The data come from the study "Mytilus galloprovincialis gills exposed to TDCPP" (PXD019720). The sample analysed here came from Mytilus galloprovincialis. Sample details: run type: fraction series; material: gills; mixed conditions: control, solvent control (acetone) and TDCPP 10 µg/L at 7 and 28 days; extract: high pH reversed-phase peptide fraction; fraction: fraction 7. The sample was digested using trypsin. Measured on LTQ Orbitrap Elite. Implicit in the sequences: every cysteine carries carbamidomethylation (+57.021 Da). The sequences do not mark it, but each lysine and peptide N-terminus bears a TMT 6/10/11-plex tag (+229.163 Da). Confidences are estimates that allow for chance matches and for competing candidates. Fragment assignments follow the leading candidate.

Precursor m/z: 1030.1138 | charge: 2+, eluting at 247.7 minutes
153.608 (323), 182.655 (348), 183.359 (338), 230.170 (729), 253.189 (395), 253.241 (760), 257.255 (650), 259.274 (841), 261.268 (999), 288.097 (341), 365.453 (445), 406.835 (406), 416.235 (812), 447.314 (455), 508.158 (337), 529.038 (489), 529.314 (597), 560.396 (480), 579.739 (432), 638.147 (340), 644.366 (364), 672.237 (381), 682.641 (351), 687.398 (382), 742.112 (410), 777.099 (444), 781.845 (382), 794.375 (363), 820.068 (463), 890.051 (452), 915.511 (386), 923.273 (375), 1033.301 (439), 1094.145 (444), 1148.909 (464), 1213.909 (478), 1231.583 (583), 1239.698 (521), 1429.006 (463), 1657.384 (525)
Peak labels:
  447.314 y2+ +AK
  560.396 y3+ +L
  416.235 b2+ +AD
  529.314 b3+ +I
  915.511 b6+ +WSL
  1239.698 b10-H2O+
  230.170 intact tag
Top candidate: ADIWSLGITAIELAK
Estimated confidence: very likely
Modifications: only the fixed ones
Calculated monoisotopic mass: 2058.2131 Da
Precursor mass error: -0.0 ppm
Backbone bonds with an ion: 5 of 14
Organism: Mytilus galloprovincialis
Measured neutral mass: 2058.213 Da
Stretches of unproven order: A1-D2, W4-L6, G7-E12, A14-K15